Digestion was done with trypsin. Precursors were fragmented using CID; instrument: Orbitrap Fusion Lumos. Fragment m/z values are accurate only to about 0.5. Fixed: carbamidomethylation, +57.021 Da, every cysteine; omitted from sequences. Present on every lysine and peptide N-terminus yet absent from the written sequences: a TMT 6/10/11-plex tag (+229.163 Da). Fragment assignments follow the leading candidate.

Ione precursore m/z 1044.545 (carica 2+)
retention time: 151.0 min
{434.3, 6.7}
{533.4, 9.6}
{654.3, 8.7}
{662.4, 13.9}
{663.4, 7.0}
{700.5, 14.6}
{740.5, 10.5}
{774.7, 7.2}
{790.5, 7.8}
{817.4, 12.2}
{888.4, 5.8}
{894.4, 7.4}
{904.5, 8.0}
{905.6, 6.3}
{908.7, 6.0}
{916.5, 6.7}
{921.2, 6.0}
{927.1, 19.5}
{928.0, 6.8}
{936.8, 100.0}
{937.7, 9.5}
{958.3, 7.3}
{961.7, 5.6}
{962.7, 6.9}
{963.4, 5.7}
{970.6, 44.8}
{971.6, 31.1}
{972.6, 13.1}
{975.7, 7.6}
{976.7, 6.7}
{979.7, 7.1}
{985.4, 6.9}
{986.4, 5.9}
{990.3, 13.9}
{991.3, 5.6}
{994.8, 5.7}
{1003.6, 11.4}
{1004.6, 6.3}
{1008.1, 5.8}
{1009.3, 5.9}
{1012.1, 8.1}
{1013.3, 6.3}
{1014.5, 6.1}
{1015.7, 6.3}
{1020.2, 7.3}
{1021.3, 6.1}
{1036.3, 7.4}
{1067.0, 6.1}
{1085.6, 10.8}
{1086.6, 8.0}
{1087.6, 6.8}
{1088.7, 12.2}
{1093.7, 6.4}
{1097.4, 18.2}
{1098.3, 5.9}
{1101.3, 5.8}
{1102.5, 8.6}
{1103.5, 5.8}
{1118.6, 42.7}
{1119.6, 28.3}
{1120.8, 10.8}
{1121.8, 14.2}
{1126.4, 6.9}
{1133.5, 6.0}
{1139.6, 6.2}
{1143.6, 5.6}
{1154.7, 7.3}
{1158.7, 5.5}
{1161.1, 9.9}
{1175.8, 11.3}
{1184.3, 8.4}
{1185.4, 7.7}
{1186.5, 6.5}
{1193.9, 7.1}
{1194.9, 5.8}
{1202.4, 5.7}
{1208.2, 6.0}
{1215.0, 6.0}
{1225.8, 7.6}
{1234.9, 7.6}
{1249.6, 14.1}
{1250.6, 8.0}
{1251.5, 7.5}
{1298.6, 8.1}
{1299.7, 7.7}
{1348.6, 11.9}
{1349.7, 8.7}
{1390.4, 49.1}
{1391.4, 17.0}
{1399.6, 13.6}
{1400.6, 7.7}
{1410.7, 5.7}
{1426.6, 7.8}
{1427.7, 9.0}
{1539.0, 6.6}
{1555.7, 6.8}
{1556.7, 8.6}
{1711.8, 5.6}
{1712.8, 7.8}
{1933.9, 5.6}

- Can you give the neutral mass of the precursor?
  2087.075 Da = 2 × (m/z − 1.00728).

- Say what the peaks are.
  y6+ 740.5; y8+ +MV 970.6; y9+ +D 1085.6; y11+ +NV 1298.6; y12+ +Q 1426.6; y13+ +E 1555.7; y15+ +GV 1711.8; b2+ +FG 434.3; b3+ +V 533.4; b4+ +E 662.4; b5+ +Q 790.5; b6+ +N 904.5; b7+ +V 1003.6; b8+ +D 1118.6; b9+ +M 1249.6; b10+ +V 1348.6; a7+ 975.7; b4+ M+1 663.4; y8+ M+1 971.6; b7+ M+1 1004.6; y9+ M+1 1086.6; b8+ M+1 1119.6; b9+ M+1 1250.6; y11+ M+1 1299.7; b10+ M+1 1349.7

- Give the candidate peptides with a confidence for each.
  FGVEQNVDMVFASFIR (99%)

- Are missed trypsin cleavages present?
  No, none.